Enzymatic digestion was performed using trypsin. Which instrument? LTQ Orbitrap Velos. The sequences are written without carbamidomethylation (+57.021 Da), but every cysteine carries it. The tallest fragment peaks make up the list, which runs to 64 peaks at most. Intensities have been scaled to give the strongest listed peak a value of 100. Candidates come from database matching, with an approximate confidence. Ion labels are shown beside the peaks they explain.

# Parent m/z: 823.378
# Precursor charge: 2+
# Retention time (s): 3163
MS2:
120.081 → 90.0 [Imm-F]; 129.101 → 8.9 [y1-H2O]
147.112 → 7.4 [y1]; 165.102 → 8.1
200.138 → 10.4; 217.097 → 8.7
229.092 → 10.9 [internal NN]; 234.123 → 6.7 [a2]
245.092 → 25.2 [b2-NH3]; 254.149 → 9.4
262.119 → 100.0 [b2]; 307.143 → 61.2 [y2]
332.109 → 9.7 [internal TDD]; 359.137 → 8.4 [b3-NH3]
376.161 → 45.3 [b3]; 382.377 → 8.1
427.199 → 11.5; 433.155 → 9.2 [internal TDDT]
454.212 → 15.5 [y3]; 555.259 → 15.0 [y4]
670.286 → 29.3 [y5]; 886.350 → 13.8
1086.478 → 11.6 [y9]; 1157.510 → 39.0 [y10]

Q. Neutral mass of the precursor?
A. Neutral mass: 1644.741 Da; formula: (m/z − 1.00728) × 2.

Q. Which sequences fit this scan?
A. FNNIASITDDTFCK
Confidence in the match: secure, 99%

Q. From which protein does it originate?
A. Mimecan (OGN, P20774), residues 243 to 256.

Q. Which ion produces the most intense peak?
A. At m/z 262.119 the ion is b2, which denotes the first 2 residues (FN), charge 1+.

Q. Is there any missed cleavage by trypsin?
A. None were missed.

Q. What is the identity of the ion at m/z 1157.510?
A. The peak at m/z 1157.510 comes from y10, that is, the last 10 residues (ASITDDTFCK), charge 1+.